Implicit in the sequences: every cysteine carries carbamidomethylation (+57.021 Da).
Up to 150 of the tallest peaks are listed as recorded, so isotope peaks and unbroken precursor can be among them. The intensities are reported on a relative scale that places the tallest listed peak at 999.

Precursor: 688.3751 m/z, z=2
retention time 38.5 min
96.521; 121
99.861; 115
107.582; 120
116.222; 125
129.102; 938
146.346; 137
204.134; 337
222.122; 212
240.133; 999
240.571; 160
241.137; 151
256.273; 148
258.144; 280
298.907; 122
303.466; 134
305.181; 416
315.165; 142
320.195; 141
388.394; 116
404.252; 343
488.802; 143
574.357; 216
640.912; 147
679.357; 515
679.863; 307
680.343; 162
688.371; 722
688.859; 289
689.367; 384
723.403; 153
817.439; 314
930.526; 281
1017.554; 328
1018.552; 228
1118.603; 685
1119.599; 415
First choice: EKTSLNEAVVTGK
Reliability: 0.99
Modified residues: none | Monoisotopic mass: 1374.7355 Da | Mass error: +0.1 ppm | Backbone bonds with an ion: 8 of 12 | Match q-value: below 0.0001 | Protein match: Acetyl-coenzyme A carboxylase carboxyl transferase subunit beta (accD, A0ABM5LZR9) | Residues: 102-114 | Neutral mass: 1374.736 Da | Residues whose order the peaks leave open: E1-K2, N6-E7, A8-V9, G12-K13
Identified fragments:
- y2, 204.134
- y3, 305.181
- y4, 404.252
- y6, 574.357
- y8, 817.439
- y9, 930.526
- y10, 1017.554
- y11, 1118.603
- b2, 258.144
- y1-H2O, 129.102
- b2-H2O, 240.133
- precursor^2, 688.371
- internal SLN, 315.165
- b2-H2O iso1, 241.137
- y10 iso1, 1018.552
- y11 iso1, 1119.599

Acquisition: In terms of species, the sample is from Bacillus atrophaeus ATCC 9372. Sample details: strain: ATCC 9372; material: spores; extract: SDS-PAGE single band, trypsin digest. Proteins were digested with trypsin. Instrument for these spectra: Q Exactive HF.